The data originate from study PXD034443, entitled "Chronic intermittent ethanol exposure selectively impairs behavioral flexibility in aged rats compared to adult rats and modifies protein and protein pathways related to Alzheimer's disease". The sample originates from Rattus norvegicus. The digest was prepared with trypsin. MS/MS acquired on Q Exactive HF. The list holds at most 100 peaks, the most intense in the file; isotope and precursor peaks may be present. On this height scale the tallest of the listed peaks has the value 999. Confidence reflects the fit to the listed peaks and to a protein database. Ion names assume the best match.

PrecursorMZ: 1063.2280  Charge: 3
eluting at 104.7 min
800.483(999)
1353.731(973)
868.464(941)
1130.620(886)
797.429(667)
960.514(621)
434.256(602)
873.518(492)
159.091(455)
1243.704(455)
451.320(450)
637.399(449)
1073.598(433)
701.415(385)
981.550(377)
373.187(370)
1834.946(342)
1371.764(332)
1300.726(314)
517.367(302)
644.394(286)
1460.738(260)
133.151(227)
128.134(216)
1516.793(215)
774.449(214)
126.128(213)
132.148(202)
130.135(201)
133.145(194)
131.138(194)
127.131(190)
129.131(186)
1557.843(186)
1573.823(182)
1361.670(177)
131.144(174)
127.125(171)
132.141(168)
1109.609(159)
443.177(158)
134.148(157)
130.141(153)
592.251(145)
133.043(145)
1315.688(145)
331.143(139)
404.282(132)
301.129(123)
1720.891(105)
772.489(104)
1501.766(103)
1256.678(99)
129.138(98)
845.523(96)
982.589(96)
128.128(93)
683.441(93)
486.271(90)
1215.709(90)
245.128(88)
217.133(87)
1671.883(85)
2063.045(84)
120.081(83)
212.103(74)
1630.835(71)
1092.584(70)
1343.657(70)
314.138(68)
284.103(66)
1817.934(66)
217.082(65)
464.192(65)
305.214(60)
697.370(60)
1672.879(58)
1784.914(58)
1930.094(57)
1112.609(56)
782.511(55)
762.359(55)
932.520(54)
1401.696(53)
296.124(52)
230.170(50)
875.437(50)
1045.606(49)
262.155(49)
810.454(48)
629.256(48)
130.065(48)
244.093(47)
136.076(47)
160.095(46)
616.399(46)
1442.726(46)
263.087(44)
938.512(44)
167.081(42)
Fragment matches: 800.483 -> b(5), 1353.731 -> y(8), 868.464 -> y(4), 1130.620 -> b(8), 797.429 -> y(3), 960.514 -> b(6), 434.256 -> b(1), 159.091 -> W immonium, 1243.704 -> b(9), 451.320 -> y(1), 637.399 -> y(2), 1073.598 -> b(7), 701.415 -> b(4), 981.550 -> y(5), 373.187 -> internal PFQ, 1834.946 -> b(14), 1371.764 -> b(11), 1300.726 -> b(10), 644.394 -> b(3), 133.151 -> reporter, 128.134 -> reporter, 1516.793 -> y(9), 126.128 -> reporter, 132.148 -> reporter, 130.135 -> reporter, 133.145 -> reporter, 131.138 -> reporter, 127.131 -> reporter, 129.131 -> reporter, 1557.843 -> b(12), 131.144 -> reporter, 127.125 -> reporter, 132.141 -> reporter, 1109.609 -> y(6), 134.148 -> reporter, 130.141 -> reporter, 133.043 -> C(cam) immonium, 331.143 -> internal C[Carbamidomethyl]LG, 301.129 -> internal WN, 772.489 -> a(5), 1256.678 -> y(7), 129.138 -> reporter, 128.128 -> reporter, 486.271 -> internal PFQI, 1215.709 -> a(9), 245.128 -> internal PF, 217.133 -> internal PF-28, 1671.883 -> b(13), 120.081 -> F immonium, 1630.835 -> y(10), 1092.584 -> y(6)-17, 1817.934 -> b(14)-17, 464.192 -> internal WNY, 305.214 -> intact tag, 1672.879 -> b(13) isotope, 1112.609 -> b(8)-18, 932.520 -> a(6), 1045.606 -> a(7), 136.076 -> Y immonium, 160.095 -> W immonium isotope, 616.399 -> a(3)
Rank 1: [TMTpro]-EPLGVC[Carbamidomethyl]LGIGAWNYPFQIAC[Carbamidomethyl]WK[TMTpro]
Probability: 0.99
Other contenders: -
Modified residues: a TMTpro tag on the N-terminus, carbamidomethylation on C6, carbamidomethylation on C20 and a TMTpro tag on K22
Calculated mass: 3186.6644 Da
Precursor error: -0.7 ppm
Backbone bonds with an ion: 20 of 21
Taxon: Rattus norvegicus
Measured neutral mass: 3186.662 Da